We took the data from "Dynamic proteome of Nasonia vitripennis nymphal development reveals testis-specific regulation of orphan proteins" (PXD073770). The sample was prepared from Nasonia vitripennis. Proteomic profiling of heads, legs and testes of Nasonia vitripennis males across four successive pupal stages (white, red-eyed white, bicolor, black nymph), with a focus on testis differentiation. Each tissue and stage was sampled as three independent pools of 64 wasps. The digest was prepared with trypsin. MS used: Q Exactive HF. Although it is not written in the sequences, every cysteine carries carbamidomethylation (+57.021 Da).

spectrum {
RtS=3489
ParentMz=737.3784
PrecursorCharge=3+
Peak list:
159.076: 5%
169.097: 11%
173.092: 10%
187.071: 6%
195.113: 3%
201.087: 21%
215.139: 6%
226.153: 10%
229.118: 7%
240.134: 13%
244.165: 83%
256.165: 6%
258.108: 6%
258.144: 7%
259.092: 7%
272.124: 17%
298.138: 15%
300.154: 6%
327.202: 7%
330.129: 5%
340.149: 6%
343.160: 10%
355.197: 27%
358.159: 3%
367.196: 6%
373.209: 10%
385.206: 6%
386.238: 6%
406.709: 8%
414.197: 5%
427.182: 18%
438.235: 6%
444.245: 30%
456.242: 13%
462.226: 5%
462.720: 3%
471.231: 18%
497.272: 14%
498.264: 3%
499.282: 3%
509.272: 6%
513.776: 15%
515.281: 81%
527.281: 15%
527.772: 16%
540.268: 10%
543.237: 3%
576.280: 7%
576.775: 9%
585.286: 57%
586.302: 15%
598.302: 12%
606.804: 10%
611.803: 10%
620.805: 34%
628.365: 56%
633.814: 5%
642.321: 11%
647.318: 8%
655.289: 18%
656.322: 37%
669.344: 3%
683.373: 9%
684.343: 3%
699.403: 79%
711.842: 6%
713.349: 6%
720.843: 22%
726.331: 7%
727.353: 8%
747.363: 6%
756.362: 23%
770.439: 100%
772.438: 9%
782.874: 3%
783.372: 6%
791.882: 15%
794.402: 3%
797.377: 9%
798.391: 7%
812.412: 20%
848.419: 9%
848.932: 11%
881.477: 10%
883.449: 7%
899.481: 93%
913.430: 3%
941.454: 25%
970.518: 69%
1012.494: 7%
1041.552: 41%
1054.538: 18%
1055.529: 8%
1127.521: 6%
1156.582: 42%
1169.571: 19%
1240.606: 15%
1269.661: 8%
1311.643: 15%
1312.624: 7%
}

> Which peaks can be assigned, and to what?
244.17 (y2+); 373.21 (y3+); 444.25 (y4+); 628.37 (y6+); 699.40 (y7+); 770.44 (y8+); 899.48 (y9+); 970.52 (y10+); 1041.55 (y11+); 1156.58 (y12+); 1269.66 (y13+); 258.14 (b2+); 386.24 (b3+); 515.28 (b4+); 683.37 (b6+); 812.41 (b7+); 406.71 (b7++); 941.45 (b8+); 471.23 (b8++); 1054.54 (b9+); 527.77 (b9++); 1169.57 (b10+); 585.29 (b10++); 1240.61 (b11+); 620.81 (b11++); 1311.64 (b12+); 656.32 (b12++); 720.84 (b13++); 756.36 (b14++); 791.88 (b15++); 848.42 (b16++); 226.15 (y2-H2O+); 355.20 (y3-H2O+); 881.48 (y9-H2O+); 240.13 (b2-H2O+); 497.27 (b4-H2O+); 794.40 (b7-H2O+); 462.23 (b8-H2O++); 462.72 (b8-NH3++); 576.28 (b10-H2O++); 576.78 (b10-NH3++); 611.80 (b11-H2O++); 647.32 (b12-H2O++); 711.84 (b13-H2O++); 747.36 (b14-H2O++); 782.87 (b15-H2O++); 783.37 (b15-NH3++); 159.08 (int(DA-CO)); 169.10 (int(PA)); 173.09 (int(AE-CO)); 187.07 (int(DA)); 201.09 (int(AE)); 229.12 (int(LD)); 256.17 (int(AAL)); 258.11 (int(DAA)); 259.09 (int(EE)); 272.12 (int(AAE)); 298.14 (int(EPA)); 300.15 (int(LDA)); 327.20 (int(AALA)); 330.13 (int(AEE)); 340.15 (int(ELD-H2O)); 343.16 (int(AAEA)); 358.16 (int(ELD)); 385.21 (int(EAAL)); 427.18 (int(EPAE)); 540.27 (int(PAEEL)); 655.29 (int(PAEELD))

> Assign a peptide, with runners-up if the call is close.
#1 KEKEPAEELDAAEAALAAEPK, probability 99%